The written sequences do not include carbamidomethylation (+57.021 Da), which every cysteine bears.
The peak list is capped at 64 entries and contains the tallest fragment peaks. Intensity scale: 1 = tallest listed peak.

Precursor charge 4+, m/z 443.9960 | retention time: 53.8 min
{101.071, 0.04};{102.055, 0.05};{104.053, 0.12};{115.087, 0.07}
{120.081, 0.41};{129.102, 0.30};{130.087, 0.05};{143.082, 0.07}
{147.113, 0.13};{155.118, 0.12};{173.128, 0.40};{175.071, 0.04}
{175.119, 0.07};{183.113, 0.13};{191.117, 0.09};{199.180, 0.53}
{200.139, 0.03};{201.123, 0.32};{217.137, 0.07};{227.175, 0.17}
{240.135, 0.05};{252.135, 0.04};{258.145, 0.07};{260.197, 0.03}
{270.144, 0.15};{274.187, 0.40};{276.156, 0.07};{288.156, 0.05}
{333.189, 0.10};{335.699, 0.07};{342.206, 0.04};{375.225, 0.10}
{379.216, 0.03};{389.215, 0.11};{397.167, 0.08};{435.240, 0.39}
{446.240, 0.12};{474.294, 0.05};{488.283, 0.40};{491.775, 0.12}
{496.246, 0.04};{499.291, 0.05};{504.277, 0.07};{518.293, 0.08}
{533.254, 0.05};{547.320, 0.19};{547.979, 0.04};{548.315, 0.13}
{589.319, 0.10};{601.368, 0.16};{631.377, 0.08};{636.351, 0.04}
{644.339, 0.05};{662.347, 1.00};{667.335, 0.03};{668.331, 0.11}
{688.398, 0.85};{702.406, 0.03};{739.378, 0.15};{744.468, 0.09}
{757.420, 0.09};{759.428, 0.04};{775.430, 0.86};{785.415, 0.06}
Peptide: MLEKLNVEEIKPSSR [90%]
Mods: none
Calculated monoisotopic mass: 1771.9502 Da
Mass error: +2.6 ppm
Intensity explained: 6%
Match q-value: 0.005
Neutral mass: 1771.955 Da
Stretches of unproven order: L2-K4, L5-K11, P12-S14
Assigned peaks: 446.240 [y4+] | 104.053 [M immonium] | 175.119 [y1+] | 217.137 [a2+] | 335.699 [y6-NH3++] | 102.055 [E immonium] | 547.979 [y14+++] | 636.351 [y11++]

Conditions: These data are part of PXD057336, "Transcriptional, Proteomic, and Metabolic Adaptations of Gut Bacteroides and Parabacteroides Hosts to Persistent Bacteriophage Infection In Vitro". Digestion was done with trypsin. Instrument used: Orbitrap Exploris 480. Fragmentation used: HCD.